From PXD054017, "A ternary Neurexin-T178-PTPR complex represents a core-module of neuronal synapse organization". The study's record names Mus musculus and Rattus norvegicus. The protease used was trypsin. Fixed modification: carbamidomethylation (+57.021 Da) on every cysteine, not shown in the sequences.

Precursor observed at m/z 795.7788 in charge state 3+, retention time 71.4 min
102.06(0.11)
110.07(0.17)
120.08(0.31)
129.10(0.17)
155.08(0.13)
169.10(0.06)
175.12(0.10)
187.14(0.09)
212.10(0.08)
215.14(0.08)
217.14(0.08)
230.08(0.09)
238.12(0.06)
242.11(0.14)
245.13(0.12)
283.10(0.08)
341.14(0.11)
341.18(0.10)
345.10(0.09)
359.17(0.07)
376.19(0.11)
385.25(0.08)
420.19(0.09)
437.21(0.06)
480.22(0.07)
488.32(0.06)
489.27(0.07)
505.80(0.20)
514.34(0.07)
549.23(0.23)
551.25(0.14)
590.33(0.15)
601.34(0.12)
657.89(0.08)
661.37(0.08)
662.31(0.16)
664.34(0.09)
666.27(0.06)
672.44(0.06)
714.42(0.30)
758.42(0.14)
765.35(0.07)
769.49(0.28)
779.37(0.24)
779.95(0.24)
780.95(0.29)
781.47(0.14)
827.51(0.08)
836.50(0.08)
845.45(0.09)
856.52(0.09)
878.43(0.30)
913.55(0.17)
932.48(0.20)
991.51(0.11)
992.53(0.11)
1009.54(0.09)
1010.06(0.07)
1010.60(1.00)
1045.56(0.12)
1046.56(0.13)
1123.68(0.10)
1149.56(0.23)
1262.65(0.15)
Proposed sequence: [Gln->pyro-Glu]-QPGPGELPDKFIIPGSPAIISIR (prob. 99%)
Molecular formula: C111H177N27O31
Error: +1.8 ppm
Bonds covered: 11 of 22
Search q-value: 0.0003
Precursor neutral mass: 2384.315 Da
Stretches of unproven order: Q1-G5, L7-F11, A18-I19, I20-I22
Labelled peaks: 175.12: y1, 488.32: y4, 672.44: y6, 769.49: y7, 385.25: y7^2, 856.52: y8, 913.55: y9, 1010.60: y10, 505.80: y10^2, 1123.68: y11, 420.19: b5, 549.23: b6, 1149.56: b11, 1262.65: b12, 238.12: a3, 212.10: internal GPG, 242.11: internal PGS, 341.14: internal GPGE, 341.18: internal PDK, 601.34: internal PDKFI, 714.42: internal PDKFII, 102.06: immonium E, 120.08: immonium F